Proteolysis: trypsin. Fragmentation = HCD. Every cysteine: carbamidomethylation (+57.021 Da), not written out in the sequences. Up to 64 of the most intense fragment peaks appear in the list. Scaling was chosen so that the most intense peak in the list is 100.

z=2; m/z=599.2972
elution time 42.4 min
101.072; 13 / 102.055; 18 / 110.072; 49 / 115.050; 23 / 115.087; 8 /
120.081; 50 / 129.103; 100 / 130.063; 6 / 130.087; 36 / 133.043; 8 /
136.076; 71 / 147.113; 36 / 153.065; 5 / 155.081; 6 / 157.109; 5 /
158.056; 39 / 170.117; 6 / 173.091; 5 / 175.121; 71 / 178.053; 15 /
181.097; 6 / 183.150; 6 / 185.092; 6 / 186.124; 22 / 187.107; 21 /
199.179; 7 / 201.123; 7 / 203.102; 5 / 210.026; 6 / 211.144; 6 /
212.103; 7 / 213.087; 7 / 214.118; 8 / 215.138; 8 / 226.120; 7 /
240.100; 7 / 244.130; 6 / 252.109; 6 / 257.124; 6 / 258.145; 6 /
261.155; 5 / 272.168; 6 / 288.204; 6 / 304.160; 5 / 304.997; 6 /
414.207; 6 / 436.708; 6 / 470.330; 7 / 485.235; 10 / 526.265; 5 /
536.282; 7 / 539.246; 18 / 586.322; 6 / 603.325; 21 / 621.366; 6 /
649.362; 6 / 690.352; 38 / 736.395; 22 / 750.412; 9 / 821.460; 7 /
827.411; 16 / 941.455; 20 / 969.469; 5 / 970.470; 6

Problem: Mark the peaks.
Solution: 102.06 E immonium, 110.07 H immonium, 130.06 a1, 157.11 y1-H2O, 158.06 b1, 175.12 y1, 240.10 b2-NH3, 257.12 b2, 304.16 y2, 414.21 y6++, 603.33 y4, 690.35 y5, 827.41 y6, 941.46 y7

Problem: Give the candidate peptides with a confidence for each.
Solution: (+43.01)-NVNHSWIER
Match probability: 90%
Next best: n/a